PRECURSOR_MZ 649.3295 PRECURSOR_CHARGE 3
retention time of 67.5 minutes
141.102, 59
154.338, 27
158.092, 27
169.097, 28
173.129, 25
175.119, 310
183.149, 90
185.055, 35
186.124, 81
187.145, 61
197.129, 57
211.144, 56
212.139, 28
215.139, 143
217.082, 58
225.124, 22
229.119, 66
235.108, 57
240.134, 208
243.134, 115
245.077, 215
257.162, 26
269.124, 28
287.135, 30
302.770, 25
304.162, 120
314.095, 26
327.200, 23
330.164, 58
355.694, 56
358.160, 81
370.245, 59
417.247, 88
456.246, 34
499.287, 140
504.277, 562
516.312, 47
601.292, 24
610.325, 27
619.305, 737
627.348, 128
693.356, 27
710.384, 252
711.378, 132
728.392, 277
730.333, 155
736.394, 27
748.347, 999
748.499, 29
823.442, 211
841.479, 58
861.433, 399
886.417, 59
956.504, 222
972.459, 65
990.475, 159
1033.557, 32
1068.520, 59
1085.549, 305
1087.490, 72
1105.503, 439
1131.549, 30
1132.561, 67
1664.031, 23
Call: AK[+57.0215]LEQTLDELEDSLER (50%); else [+57.0215]-AKLEQTLDELEDSLER (20%); else another sequence or form (30%)
Same sequence; the site is what is uncertain.
Measured neutral mass: 1944.967 Da
Ions assigned, taking the likeliest candidate: 748.35 is y6 | 619.31 is y5 | 504.28 is y4 | 1105.50 is y9 | 861.43 is y7 | 175.12 is y1 | 1085.55 is b9 | 728.39 is b6 | 710.38 is b6-H2O | 956.50 is b8 | 245.08 is internal-DE | 240.13 is b2-NH3 | 990.48 is y8 | 730.33 is y6-H2O | 215.14 is internal-TL | 499.29 is b4 | 627.35 is b5 | 304.16 is y2 | 243.13 is internal-LE | 417.25 is y3 | 358.16 is internal-LDE | 1087.49 is y9-H2O | 229.12 is internal-LD | 972.46 is y8-H2O | 187.15 is internal-TL-CO | 370.25 is b3 | 1068.52 is b9-NH3 | 330.16 is internal-TLD | 841.48 is b7 | 217.08 is internal-DE-CO | 197.13 is internal-TL-H2O | 355.69 is b6-H2O++ | 287.14 is y2-NH3 | 158.09 is y1-NH3 | 610.33 is b5-NH3 | 257.16 is b2 | 601.29 is y5-H2O | 225.12 is internal-LE-H2O

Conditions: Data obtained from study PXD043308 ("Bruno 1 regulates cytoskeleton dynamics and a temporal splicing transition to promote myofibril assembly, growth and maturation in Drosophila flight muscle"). The sample is from Drosophila melanogaster. Experimental condition: material: flight muscle. Protease used: trypsin. Acquisition: HCD on Q Exactive HF.